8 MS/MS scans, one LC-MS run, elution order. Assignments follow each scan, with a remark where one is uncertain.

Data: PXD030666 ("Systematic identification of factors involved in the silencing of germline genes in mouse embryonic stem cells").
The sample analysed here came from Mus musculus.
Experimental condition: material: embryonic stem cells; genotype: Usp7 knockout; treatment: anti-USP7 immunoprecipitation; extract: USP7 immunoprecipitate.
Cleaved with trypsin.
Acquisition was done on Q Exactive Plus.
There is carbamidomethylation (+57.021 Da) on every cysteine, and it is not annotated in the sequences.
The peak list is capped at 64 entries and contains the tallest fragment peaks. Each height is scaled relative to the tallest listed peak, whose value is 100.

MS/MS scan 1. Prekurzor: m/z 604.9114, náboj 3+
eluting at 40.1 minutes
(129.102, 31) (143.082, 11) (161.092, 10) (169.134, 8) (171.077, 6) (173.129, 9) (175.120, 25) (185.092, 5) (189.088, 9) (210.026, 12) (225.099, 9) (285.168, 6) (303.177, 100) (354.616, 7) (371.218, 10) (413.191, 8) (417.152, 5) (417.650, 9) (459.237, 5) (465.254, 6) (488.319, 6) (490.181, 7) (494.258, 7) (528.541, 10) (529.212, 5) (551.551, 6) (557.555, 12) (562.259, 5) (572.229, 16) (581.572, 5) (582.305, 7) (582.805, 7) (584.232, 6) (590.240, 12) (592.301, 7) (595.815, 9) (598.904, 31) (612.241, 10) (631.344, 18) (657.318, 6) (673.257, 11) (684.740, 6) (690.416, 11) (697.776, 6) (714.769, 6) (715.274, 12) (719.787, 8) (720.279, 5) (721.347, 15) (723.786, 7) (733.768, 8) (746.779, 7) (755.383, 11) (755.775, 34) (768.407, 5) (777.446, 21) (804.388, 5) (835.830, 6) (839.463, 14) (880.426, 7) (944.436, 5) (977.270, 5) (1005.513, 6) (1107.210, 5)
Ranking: {"AASHTSDFNPNAGSDQR plus a calcium ion in place of two protons (+37.947 Da), site not determined": "40%", "other": "60%"}
Precursor neutral mass: 1811.712 Da
Explained peaks: [(143.082, "b2"), (175.120, "y1"), (285.168, "y2-H2O"), (303.177, "y2"), (354.616, "b7²⁺"), (528.541, "y14³⁺"), (557.555, "y15³⁺"), (562.259, "y5"), (598.904, "precursor-H2O³⁺"), (673.257, "y12²⁺"), (714.769, "y13-H2O²⁺"), (715.274, "y13-NH3²⁺"), (723.786, "y13²⁺"), (746.779, "b15-H2O²⁺"), (755.775, "b15²⁺"), (835.830, "y15²⁺")]

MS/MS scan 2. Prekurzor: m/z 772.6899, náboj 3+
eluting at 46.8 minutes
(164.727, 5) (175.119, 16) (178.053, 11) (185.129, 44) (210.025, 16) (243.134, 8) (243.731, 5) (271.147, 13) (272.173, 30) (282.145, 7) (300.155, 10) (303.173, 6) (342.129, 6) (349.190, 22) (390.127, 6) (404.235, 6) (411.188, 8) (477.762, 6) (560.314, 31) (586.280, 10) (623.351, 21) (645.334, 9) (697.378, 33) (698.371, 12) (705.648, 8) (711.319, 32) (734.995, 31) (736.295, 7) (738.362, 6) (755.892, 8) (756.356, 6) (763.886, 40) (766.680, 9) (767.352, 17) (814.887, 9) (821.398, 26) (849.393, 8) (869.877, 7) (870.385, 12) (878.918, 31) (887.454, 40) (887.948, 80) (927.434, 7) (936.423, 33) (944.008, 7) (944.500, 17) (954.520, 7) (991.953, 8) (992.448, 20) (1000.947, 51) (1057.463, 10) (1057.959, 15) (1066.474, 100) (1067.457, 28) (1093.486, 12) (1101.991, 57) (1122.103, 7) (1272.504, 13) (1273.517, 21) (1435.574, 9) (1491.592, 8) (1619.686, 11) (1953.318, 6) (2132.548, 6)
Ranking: {"IAMEN[Deamidated]DDGRTEEEKHSAVQR": "99%"}
Explained intensity: 59% | Bond coverage: 13 of 19 | Precursor neutral mass: 2315.048 Da
Explained peaks: [(175.119, "y1"), (185.129, "b2"), (303.173, "y2"), (349.190, "y6²⁺"), (404.235, "y7-H2O²⁺"), (477.762, "y8²⁺"), (560.314, "y5"), (697.378, "y6"), (711.319, "y18³⁺"), (734.995, "y19³⁺"), (763.886, "y13²⁺"), (766.680, "precursor-H2O³⁺"), (821.398, "y14²⁺"), (869.877, "b15-H2O²⁺"), (870.385, "b15-H2O²⁺ 13C"), (878.918, "y15²⁺"), (927.434, "y16-H2O²⁺"), (936.423, "y16²⁺"), (954.520, "y8"), (991.953, "y17-H2O²⁺"), (992.448, "y17-NH3²⁺"), (1000.947, "y17²⁺"), (1057.463, "y18-H2O²⁺"), (1057.959, "y18-NH3²⁺"), (1066.474, "y18²⁺"), (1093.486, "y19-NH3²⁺"), (1101.991, "y19²⁺"), (1491.592, "b13"), (1619.686, "b14")]

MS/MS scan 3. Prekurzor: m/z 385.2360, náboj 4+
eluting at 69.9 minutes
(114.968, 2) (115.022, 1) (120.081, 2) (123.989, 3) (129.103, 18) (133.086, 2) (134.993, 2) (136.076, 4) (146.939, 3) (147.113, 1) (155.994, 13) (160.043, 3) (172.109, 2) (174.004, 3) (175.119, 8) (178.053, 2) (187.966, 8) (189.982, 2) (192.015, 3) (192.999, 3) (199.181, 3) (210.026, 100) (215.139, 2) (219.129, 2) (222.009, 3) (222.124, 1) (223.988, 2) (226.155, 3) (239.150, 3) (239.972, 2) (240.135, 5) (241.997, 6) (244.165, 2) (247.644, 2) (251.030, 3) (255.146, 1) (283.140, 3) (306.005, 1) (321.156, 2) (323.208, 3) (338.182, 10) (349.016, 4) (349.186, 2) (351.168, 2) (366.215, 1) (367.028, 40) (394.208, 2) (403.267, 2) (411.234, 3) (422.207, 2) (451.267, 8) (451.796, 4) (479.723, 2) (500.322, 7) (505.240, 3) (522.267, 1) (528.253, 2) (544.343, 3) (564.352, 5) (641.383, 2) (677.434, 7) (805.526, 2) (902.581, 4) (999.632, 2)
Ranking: {"QKPGQPPKLLIYR": "99%"}
Explained intensity: 25% | Bond coverage: 10 of 12 | Precursor neutral mass: 1536.915 Da | Specificity: one end was not made by the enzyme
Explained peaks: [(120.081, "b2-H2O²⁺"), (136.076, "imm Y"), (175.119, "y1"), (239.150, "b2-H2O"), (240.135, "b2-NH3"), (283.140, "internal PGQ"), (321.156, "y2-NH3"), (323.208, "internal PPK"), (338.182, "y2"), (394.208, "b4-NH3"), (403.267, "y6²⁺"), (411.234, "b4"), (451.267, "y3"), (451.796, "y7²⁺"), (500.322, "y8²⁺"), (522.267, "b5-NH3"), (564.352, "y4"), (641.383, "y11²⁺"), (677.434, "y5"), (805.526, "y6"), (902.581, "y7"), (999.632, "y8")]

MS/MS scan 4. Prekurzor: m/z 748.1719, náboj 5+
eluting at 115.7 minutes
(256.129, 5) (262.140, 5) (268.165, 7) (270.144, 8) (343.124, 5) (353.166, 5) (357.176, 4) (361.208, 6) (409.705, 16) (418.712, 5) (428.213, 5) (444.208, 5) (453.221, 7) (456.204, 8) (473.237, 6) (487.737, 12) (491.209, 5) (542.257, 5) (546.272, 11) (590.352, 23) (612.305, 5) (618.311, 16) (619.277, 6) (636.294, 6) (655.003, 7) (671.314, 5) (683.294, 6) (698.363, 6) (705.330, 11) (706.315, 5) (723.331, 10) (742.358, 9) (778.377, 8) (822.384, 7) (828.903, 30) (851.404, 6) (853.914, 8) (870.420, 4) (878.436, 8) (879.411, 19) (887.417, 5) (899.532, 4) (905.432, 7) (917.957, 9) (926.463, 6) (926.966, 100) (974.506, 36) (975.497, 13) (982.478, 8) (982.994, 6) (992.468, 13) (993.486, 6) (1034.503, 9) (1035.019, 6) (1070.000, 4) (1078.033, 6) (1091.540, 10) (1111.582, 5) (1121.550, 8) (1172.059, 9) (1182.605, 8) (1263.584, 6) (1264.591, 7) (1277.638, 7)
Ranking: {"QSSGLYSLSSVVSVTSSSQPVTCNVAHPATN[Deamidated]TKVDK": "95%"}
Explained intensity: 64% | Bond coverage: 18 of 35 | Precursor neutral mass: 3735.823 Da
Explained peaks: [(262.140, "y2"), (270.144, "internal PAT"), (343.124, "b4-NH3"), (361.208, "y3"), (456.204, "b5-NH3"), (473.237, "b5"), (590.352, "y5"), (618.311, "y17³⁺"), (619.277, "b6-NH3"), (636.294, "b6"), (671.314, "internal PVTCNV"), (698.363, "y13²⁺"), (705.330, "b7-H2O"), (706.315, "b7-NH3"), (723.331, "b7"), (778.377, "y14²⁺"), (828.903, "y15²⁺"), (878.436, "y16²⁺"), (905.432, "b9-H2O"), (917.957, "y17-H2O²⁺"), (926.966, "y17²⁺"), (974.506, "y9"), (982.478, "y18-NH3²⁺"), (992.468, "b10-H2O"), (1034.503, "y19²⁺"), (1078.033, "y20²⁺"), (1091.540, "b11-H2O"), (1111.582, "y10"), (1121.550, "y21²⁺"), (1172.059, "y22²⁺"), (1182.605, "y11"), (1277.638, "b13-H2O")]

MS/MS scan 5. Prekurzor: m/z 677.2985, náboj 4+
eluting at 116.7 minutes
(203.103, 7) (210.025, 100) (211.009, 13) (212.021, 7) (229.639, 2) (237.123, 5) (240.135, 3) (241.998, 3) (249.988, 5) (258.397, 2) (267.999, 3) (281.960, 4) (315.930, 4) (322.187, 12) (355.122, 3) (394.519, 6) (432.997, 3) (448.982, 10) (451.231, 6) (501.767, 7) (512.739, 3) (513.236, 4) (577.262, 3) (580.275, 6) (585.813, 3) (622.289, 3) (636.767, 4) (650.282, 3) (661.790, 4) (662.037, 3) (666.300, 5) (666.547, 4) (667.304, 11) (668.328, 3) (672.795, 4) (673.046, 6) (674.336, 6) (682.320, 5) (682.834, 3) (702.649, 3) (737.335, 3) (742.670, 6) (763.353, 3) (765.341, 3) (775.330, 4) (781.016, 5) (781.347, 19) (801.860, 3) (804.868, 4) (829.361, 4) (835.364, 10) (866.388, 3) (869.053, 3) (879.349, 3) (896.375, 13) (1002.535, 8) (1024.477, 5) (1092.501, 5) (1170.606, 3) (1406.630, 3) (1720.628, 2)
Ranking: {"TTYDSSLSSYTVPLEKDNSEEFR and a calcium ion in place of two protons (+37.947 Da), position not fixed by the fragments": "90%"}
Precursor neutral mass: 2705.165 Da
Explained peaks: [(203.103, "b2"), (322.187, "y2"), (451.231, "y3"), (512.739, "y8²⁺"), (513.236, "y8²⁺ 13C"), (577.262, "y9²⁺"), (580.275, "y4"), (650.282, "y5-NH3"), (667.304, "y5"), (672.795, "precursor-H2O⁴⁺"), (673.046, "precursor-NH3⁴⁺"), (682.320, "y11²⁺"), (781.016, "y20³⁺"), (781.347, "y6"), (835.364, "y21³⁺"), (869.053, "y22³⁺"), (879.349, "y7-NH3"), (896.375, "y7"), (1024.477, "y8")]

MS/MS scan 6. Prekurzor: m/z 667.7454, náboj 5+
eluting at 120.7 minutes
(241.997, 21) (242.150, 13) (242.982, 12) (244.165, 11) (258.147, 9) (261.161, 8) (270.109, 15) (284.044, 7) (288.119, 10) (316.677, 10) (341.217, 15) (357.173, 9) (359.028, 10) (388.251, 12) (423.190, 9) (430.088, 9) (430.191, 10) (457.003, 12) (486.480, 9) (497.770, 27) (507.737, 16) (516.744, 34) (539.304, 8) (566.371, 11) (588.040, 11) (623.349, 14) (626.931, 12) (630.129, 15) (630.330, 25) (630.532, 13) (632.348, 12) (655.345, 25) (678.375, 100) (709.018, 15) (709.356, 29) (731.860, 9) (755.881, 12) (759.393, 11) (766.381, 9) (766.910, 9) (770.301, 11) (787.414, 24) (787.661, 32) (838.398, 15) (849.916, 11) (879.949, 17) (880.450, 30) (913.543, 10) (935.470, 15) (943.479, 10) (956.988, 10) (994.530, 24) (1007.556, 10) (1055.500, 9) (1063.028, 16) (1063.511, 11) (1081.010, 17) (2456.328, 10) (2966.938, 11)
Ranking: unidentified
Precursor neutral mass: 3333.691 Da

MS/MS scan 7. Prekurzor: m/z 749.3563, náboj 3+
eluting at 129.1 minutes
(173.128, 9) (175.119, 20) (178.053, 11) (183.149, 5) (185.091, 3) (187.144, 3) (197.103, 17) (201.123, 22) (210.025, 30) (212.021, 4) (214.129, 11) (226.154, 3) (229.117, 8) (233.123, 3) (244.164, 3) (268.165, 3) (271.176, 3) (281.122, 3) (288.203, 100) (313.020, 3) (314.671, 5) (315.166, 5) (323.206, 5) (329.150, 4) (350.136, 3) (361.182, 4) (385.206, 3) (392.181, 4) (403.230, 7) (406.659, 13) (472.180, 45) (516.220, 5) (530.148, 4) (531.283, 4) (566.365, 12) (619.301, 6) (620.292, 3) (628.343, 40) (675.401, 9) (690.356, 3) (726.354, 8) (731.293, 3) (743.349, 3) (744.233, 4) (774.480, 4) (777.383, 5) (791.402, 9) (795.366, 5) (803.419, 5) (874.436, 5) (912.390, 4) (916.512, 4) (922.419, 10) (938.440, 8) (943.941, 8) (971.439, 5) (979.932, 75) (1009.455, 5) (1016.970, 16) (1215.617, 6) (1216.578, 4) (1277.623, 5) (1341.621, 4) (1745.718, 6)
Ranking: {"GRPITMFIPSDVDNYDDIR and a sodium ion in place of a proton (+21.982 Da), position not fixed by the fragments": "40%", "other": "60%"}
Precursor neutral mass: 2245.047 Da
Explained peaks: [(175.119, "y1"), (185.091, "internal PS"), (197.103, "b2-NH3"), (201.123, "internal DI-CO"), (214.129, "b2"), (229.117, "internal DI"), (271.176, "y2-NH3"), (288.203, "y2"), (403.230, "y3"), (516.220, "y8²⁺"), (530.148, "internal D[Cation:Na]NYD"), (726.354, "b13²⁺"), (743.349, "precursor-H2O³⁺"), (795.366, "y6"), (803.419, "b7"), (916.512, "b8"), (922.419, "b16²⁺"), (979.932, "b17²⁺"), (1016.970, "y17²⁺"), (1215.617, "b11")]

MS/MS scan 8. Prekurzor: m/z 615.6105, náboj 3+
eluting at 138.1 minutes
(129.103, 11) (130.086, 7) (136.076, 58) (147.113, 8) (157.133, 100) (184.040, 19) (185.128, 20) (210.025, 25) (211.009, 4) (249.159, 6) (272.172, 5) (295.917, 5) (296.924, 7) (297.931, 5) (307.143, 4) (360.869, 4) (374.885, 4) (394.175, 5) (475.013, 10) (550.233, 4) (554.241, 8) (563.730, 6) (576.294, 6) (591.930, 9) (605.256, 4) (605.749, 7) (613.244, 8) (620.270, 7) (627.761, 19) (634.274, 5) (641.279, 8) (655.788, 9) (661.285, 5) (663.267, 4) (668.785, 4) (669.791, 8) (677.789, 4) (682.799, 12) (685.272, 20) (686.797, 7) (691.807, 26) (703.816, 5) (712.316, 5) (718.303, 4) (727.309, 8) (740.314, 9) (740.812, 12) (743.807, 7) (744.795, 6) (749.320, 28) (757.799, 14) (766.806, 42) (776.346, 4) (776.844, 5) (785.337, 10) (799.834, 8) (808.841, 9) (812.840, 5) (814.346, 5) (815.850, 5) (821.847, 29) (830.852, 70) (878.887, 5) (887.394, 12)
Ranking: no peptide assigned
Precursor neutral mass: 1843.810 Da